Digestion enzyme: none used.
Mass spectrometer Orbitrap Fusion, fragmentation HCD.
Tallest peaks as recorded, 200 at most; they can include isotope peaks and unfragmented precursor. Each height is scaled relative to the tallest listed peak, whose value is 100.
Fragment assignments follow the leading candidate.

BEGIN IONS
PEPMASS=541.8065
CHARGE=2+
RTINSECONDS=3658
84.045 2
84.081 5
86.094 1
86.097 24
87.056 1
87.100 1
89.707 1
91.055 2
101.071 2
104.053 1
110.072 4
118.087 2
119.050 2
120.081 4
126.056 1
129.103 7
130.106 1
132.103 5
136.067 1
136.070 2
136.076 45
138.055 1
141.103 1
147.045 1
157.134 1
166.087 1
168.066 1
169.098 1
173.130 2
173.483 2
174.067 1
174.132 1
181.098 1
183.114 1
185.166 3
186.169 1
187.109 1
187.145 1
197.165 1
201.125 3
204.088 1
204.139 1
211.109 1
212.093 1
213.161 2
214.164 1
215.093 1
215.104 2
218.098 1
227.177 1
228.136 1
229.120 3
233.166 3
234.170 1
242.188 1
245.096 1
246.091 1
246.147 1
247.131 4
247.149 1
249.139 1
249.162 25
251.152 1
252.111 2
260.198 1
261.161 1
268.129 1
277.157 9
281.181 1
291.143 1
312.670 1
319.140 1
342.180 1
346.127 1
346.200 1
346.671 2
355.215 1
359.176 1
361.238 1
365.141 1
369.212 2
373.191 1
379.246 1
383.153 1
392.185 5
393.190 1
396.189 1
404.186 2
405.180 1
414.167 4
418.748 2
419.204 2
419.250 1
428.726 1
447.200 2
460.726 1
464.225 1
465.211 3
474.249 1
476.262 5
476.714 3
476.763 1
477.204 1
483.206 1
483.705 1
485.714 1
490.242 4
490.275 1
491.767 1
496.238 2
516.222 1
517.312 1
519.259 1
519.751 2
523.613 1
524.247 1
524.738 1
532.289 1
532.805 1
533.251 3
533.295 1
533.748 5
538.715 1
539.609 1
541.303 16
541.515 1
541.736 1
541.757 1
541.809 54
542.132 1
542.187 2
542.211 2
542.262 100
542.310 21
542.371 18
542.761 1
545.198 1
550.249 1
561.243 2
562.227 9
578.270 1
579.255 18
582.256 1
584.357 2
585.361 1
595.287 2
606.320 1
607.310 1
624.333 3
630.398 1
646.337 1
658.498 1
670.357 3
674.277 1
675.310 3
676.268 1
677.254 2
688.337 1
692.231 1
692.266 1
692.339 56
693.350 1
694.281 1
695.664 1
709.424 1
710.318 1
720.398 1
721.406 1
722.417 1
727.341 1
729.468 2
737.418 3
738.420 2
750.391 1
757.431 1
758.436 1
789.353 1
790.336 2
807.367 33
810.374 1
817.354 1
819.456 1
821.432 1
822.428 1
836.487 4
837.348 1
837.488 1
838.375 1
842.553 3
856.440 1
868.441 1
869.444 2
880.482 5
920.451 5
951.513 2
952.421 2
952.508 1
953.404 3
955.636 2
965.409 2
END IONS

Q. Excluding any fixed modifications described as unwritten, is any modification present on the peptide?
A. No, nothing to report.

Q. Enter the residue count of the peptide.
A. 9 residues long.

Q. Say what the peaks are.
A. 84.081 imm(K-NH3), 86.097 imm(L/I), 87.056 imm(N), 87.100 imm(L/I) isotope, 104.053 imm(M), 110.072 imm(H), 132.103 y1+, 229.120 y2-H2O+, 242.188 b2+, 247.131 y2+, 312.670 b5++, 346.200 y3+, 361.238 b3-H2O+, 369.212 b6++, 379.246 b3+, 418.748 b7++, 419.250 b7++ isotope, 476.262 b8++, 476.763 b8++ isotope, 532.805 precursor-H2O++, 533.295 precursor-NH3++, 541.809 precursor++, 606.320 b5-H2O+, 607.310 b5-NH3+, 624.333 b5+, 709.424 a6+, 720.398 b6-NH3+, 721.406 b6-NH3+ isotope, 737.418 b6+, 738.420 b6+ isotope, 819.456 b7-NH3+, 836.487 b7+, 837.488 b7+ isotope, 951.513 b8+, 952.508 b8+ isotope

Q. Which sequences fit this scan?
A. KLHNMIVDL 99%